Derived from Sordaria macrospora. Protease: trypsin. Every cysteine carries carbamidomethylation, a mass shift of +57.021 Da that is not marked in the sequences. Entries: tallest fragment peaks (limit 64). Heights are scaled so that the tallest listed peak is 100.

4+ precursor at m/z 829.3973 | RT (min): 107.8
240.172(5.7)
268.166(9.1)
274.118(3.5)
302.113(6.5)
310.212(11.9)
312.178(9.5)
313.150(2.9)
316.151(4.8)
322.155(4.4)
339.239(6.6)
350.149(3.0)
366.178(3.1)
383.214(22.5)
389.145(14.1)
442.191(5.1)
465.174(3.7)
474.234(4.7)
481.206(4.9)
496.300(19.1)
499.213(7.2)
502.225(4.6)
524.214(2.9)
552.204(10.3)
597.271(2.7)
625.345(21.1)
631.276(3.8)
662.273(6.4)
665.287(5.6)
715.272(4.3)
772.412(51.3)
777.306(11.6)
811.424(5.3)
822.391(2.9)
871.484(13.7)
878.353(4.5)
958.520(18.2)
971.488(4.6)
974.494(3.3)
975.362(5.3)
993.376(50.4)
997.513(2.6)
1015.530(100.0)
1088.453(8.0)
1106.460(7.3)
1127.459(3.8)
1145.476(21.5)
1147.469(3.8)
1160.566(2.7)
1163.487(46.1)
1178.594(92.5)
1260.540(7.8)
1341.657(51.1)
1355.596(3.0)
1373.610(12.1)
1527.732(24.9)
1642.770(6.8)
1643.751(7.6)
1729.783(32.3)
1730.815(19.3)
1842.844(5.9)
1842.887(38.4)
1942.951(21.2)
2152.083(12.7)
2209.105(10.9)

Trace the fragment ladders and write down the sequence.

Precursor m/z 829.3973, charge 4+, neutral mass 3313.560 Da.

y ladder, starting at 19.018 for water plus a proton, read from the C-terminus:
y2 312.178: +293.160 = a gap that fits H + R (order open)
y3 383.214: +71.036 = A
y4 496.300: +113.086 = L/I
y5 625.345: +129.045 = E
y6 772.412: +147.067 = F
y7 871.484: +99.072 = V
y8 958.520: +87.036 = S
y9 1015.530: +57.010 = G
y10 1178.594: +163.064 = Y
y11 1341.657: +163.063 = Y
y12 1527.732: +186.075 = W
y13 1642.770: +115.038 = D
y14 1729.783: +87.013 = S
y 2152.083: +422.300 = a gap of unknown composition
y 2209.105: +57.022 = G
Remainder from the last y ion to MH+: 1105.46 = a gap of unknown composition

b ladder, starting at 1.007 for a proton, read from the N-terminus:
b 313.150: +312.143 = a gap of unknown composition
b 499.213: +186.063 = a gap that fits W, or A + D, or E + G (order open)
b 662.273: +163.060 = Y
b 777.306: +115.033 = D
b 878.353: +101.047 = T
b 993.376: +115.023 = D
b 1106.460: +113.084 = L/I
b 1163.487: +57.027 = G
b 1260.540: +97.053 = P
b 1373.610: +113.070 = L/I

Given the precursor mass, the b ion at 1373.610 and the y ion at 1729.783 break bonds that are 212.18 apart: a gap of unknown composition

Putting the steps together: [312.143][186.063]YDTDLGPL[212.18]SDWYYGSVFELA[293.160]. This is not a full sequence. Mass does not tell L from I, so L stands for either.

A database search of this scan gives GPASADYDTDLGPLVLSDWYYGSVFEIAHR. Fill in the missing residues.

The gap of 312.143 is GPAS, calculated 312.143.
The gap of 186.063 is AD, calculated 186.064.
The gap of 212.18 is VL, calculated 212.152.
The gap of 293.160 is HR, calculated 293.160.
The peptide's calculated mass is 3313.557 Da.

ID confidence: fairly confident, 95%
Peak identities: internal LGP at 268.166, internal DW-CO at 274.118, internal DW at 302.113, internal PLV at 310.212, y2 at 312.178, b4 at 313.150, internal LSD at 316.151, internal WY-CO at 322.155, internal WY at 350.149, b5-H2O at 366.178, y3 at 383.214, internal SDW at 389.145, internal PASAD at 442.191, internal DWY at 465.174, b6-H2O at 481.206, y4 at 496.300, b6 at 499.213, y5 at 625.345, b7 at 662.273, y6 at 772.412, b8 at 777.306, y7 at 871.484, b9 at 878.353, y8 at 958.520, y16²⁺ at 971.488, b10-H2O at 975.362, b10 at 993.376, y9-H2O at 997.513, y9 at 1015.530, b11-H2O at 1088.453, b11 at 1106.460, b12-H2O at 1145.476, y10-H2O at 1160.566, b12 at 1163.487, y10 at 1178.594, b13 at 1260.540, y11 at 1341.657, b14-H2O at 1355.596, b14 at 1373.610, y12 at 1527.732, y13 at 1642.770, y14 at 1729.783, y15 at 1842.887, y18 at 2152.083, y19 at 2209.105